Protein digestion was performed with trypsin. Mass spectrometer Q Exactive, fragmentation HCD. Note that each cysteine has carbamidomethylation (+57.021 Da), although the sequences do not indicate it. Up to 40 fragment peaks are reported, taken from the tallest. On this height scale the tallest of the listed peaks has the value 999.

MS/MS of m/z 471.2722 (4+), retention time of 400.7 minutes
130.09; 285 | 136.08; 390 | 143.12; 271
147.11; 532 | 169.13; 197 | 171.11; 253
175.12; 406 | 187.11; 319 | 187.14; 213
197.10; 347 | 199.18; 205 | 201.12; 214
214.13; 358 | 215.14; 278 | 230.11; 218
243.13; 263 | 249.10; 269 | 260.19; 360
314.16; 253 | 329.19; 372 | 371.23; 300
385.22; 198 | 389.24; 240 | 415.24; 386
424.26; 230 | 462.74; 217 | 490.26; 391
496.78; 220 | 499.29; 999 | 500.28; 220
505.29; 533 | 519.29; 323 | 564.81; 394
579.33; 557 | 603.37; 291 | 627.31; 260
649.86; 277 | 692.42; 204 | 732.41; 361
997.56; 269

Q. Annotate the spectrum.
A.
147.11 → y1 +K
260.19 → y2 +I
389.24 → y3 +E
603.37 → y5 +TL
732.41 → y6 +E
214.13 → b2 +GR
424.26 → b4 +PL
462.74 → b8^2
519.29 → b9^2 +L
130.09 → y1-NH3
371.23 → y3-H2O
197.10 → b2-NH3

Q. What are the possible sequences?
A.
1. GRPLKDEQLLETLEIK - high, 99%

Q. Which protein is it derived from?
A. 3-oxo-5-alpha-steroid 4-dehydrogenase C-terminal domain-containing protein (TRIADDRAFT_29423, B3S4S8, Trichoplax adhaerens), residues 2 to 17.